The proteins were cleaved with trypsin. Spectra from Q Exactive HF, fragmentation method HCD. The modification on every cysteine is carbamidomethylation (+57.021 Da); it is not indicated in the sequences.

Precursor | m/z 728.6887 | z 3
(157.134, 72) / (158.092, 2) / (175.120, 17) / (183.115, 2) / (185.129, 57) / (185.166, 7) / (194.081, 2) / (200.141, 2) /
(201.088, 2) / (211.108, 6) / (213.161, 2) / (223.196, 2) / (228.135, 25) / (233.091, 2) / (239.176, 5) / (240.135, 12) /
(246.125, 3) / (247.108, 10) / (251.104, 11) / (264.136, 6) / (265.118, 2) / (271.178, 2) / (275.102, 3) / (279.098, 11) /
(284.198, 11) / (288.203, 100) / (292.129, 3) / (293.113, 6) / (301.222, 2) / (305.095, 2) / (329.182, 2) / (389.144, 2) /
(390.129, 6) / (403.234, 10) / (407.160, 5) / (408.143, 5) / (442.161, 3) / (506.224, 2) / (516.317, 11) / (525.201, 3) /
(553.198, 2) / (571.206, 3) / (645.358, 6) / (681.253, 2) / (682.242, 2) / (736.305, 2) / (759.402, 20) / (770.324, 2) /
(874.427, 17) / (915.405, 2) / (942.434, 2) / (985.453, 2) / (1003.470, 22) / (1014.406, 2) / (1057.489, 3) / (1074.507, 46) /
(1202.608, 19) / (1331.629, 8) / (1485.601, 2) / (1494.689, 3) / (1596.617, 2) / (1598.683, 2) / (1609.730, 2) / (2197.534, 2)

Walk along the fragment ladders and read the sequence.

Precursor neutral mass is 2183.044 Da (m/z 728.6887, charge state 3+).

y ladder (C-terminus first), start = water + proton (19.018):
y1 175.120: +156.102 = R
y2 288.203: +113.083 = L/I
y3 403.234: +115.031 = D
y4 516.317: +113.083 = L/I
y5 645.358: +129.041 = E
y6 759.402: +114.044 = N
y7 874.427: +115.025 = D
y8 1003.470: +129.043 = E
y9 1074.507: +71.037 = A
y10 1202.608: +128.101 = K
y? 1609.730: +407.122 = a stretch that the mass alone does not identify
The gap from the last y ion to the whole peptide (MH+) is 574.32, which corresponds to a stretch that the mass alone does not identify

The b series is read from the N-terminus and starts from a proton (1.007):
b2 185.129: +184.122 = a gap (could be A + L/I, in either order)
b3 284.198: +99.069 = V

Across the two ladders, b 284.198 to the complement of y 1609.730: 291.13 = a gap (could be Q + Y, in either order)

Reading, N- to C-terminus: <gap 184.122>V<gap 291.13><gap 407.122>KAEDNELDLR (unresolved stretches are given as masses). Each L may be isoleucine.

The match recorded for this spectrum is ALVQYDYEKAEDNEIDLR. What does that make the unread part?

AL weighs 184.121, for the gap of 184.122.
QY weighs 291.122, for the gap of 291.13.
DYE weighs 407.133, for the gap of 407.122.
Peptide mass: 2183.038 Da (calculated).

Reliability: firm, 99%
Peak annotations: a2 = 157.13 | y1-NH3 = 158.09 | y1 = 175.12 | b2 = 185.13 | int LV-CO = 185.17 | int KA = 200.14 | int AE = 201.09 | int LV = 213.16 | int VQ = 228.14 | int YD-CO = 251.10 | int QY-CO = 264.14 | int YE-CO = 265.12 | y2-NH3 = 271.18 | int YE-H2O = 275.10 | int YD = 279.10 | b3 = 284.20 | y2 = 288.20 | int QY = 292.13 | int YE = 293.11 | int EKA = 329.18 | int DYE-H2O = 390.13 | y3 = 403.23 | int QYD = 407.16 | int DYE = 408.14 | int YDY = 442.16 | int VQYD = 506.22 | y4 = 516.32 | int YDYE = 571.21 | y5 = 645.36 | y6 = 759.40 | y7 = 874.43 | y15-NH3^2+ = 942.43 | y8-H2O = 985.45 | y8 = 1003.47 | y9-NH3 = 1057.49 | y9 = 1074.51 | y10 = 1202.61 | y11 = 1331.63 | y12 = 1494.69 | y13 = 1609.73